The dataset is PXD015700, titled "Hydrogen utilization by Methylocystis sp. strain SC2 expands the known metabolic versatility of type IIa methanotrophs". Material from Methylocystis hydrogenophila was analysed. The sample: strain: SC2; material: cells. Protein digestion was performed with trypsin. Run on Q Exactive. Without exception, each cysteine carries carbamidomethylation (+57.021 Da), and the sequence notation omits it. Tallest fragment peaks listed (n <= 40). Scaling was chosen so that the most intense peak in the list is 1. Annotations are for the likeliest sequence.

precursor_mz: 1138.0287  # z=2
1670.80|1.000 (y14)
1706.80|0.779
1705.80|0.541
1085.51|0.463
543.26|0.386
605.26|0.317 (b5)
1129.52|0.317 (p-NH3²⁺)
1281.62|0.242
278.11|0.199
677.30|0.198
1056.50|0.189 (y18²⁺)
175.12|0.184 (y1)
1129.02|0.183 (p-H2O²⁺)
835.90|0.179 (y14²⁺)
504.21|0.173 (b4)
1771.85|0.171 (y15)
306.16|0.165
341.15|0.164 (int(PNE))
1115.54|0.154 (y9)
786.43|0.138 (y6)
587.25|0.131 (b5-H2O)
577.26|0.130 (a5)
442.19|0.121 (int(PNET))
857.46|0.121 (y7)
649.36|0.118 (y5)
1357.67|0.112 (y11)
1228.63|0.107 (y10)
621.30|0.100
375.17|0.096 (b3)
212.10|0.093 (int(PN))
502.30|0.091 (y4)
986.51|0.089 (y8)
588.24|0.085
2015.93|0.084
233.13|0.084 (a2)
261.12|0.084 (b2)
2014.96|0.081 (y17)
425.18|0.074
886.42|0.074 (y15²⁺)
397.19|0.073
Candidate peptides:
#1 YPNETPSEEIEEAHFLVDR (prob. 99%)
Modified residues: none
Intensity explained: 58%
Cleavages seen: 14 of 18
Neutral mass: 2274.043 Da